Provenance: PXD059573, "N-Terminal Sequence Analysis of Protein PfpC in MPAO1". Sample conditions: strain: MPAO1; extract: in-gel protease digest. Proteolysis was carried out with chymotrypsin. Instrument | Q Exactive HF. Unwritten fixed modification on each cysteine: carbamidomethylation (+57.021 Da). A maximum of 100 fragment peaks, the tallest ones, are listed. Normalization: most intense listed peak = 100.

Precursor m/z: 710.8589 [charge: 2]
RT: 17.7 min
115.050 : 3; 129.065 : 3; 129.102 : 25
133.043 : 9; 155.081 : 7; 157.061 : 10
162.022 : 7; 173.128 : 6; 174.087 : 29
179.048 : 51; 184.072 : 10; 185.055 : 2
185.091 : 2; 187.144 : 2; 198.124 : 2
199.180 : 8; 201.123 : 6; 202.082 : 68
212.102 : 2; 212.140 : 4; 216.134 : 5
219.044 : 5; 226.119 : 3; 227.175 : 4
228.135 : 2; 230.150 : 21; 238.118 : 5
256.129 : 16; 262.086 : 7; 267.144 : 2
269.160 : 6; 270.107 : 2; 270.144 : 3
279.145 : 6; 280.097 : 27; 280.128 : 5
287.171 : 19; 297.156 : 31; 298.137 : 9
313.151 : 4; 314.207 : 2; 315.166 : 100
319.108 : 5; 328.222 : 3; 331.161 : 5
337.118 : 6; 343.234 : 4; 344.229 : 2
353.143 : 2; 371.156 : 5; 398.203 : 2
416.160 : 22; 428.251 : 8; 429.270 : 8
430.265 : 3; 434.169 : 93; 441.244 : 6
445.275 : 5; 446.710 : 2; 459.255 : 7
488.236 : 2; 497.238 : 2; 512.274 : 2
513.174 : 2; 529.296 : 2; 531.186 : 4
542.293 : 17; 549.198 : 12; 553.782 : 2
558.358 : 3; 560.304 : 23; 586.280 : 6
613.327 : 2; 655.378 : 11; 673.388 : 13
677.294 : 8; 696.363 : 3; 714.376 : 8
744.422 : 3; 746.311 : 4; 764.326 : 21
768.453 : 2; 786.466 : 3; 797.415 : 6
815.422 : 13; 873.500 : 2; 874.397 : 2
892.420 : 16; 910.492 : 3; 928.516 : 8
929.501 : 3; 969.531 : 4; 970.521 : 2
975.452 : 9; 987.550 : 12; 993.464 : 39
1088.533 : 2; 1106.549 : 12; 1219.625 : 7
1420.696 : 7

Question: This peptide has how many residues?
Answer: It contains 13 residues.

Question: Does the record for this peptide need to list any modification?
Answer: Negative.

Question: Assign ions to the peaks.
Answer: y1+ +C at 179.048; y2+ +T at 280.097; y3+ +G at 337.118; y4+ +P at 434.169; y5+ +D at 549.198; y6+ +K at 677.294; y7+ +S at 764.326; y8+ +K at 892.420; y8++ at 446.710; y9+ +T at 993.464; y9++ at 497.238; y10+ +I at 1106.549; y10++ at 553.782; y11+ +L at 1219.625; b2+ +NS at 202.082; b3+ +L at 315.166; b4+ +I at 428.251; b5+ +T at 529.296; b7+ +KS at 744.422; b9+ +KD at 987.550; y2-H2O+ at 262.086; y3-H2O+ at 319.108; y4-H2O+ at 416.160; y5-H2O+ at 531.186; y7-H2O+ at 746.311; y8-H2O+ at 874.397; y9-H2O+ at 975.452; y9-H2O++ at 488.236; y10-H2O+ at 1088.533; b2-H2O+ at 184.072; b2-NH3+ at 185.055; b3-H2O+ at 297.156; b3-NH3+ at 298.137; b5-NH3+ at 512.274; b9-H2O+ at 969.531; b9-NH3+ at 970.521; b12-NH3++ at 613.327; a2+ at 174.087; a3+ at 287.171; int(PG) at 155.081; int(SL-CO) at 173.128; int(KS-H2O) at 198.124; int(LI-CO) at 199.180; int(SL) at 201.123; int(TK-H2O) at 212.140; int(KS) at 216.134; int(LI) at 227.175; int(TK) at 230.150; int(PGT-H2O) at 238.118; int(PGT) at 256.129; int(DPG) at 270.107; int(SKD-H2O) at 313.151; int(SLI) at 314.207; int(LIT) at 328.222; int(SKD) at 331.161; int(ITK) at 343.234; int(KSK) at 344.229; int(DPGT) at 371.156; int(KDPG) at 398.203; int(ITKS) at 430.265; int(TKSK) at 445.275; int(KSKD) at 459.255; Imm-C(cam) at 133.043

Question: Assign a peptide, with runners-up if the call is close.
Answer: NSLITKSKDPGTC
P(correct): 0.99